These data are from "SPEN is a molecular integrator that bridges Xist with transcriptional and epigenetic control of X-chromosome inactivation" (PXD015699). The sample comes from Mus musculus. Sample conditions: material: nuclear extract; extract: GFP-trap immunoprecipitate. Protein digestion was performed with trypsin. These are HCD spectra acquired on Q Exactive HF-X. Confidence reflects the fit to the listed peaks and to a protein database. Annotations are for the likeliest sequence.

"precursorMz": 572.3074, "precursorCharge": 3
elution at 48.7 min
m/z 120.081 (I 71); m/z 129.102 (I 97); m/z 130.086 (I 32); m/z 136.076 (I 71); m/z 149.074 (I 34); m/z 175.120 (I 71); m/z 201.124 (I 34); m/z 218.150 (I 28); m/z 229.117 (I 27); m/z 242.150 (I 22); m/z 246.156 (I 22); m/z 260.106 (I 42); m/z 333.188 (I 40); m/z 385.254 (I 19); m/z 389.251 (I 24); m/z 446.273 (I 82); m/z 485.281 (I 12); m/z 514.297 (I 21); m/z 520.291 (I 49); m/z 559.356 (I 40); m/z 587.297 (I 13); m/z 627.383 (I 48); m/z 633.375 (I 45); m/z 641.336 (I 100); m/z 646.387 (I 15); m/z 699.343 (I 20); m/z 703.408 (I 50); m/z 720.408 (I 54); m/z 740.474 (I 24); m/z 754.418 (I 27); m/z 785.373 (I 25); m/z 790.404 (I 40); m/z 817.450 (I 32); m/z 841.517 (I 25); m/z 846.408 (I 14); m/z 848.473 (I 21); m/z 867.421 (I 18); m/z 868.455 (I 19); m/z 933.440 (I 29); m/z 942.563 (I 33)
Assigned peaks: [(175.120, "y1"), (246.156, "y2"), (333.188, "y3"), (446.273, "y4"), (559.356, "y5"), (646.387, "y6"), (703.408, "y7"), (817.450, "y8"), (785.373, "b7")]
Ranked matches:
1. ANKENLDLNGSILSAR (99%)
Modifications: none | Intensity explained: 25% | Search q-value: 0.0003 | Source protein: Protein regulator of cytokinesis 1 (Prc1, G3UY19) | Position in protein: 544-559 | Protein's organism: Mus musculus | Precursor neutral mass: 1713.900 Da | Order not shown by the fragments: A1-D7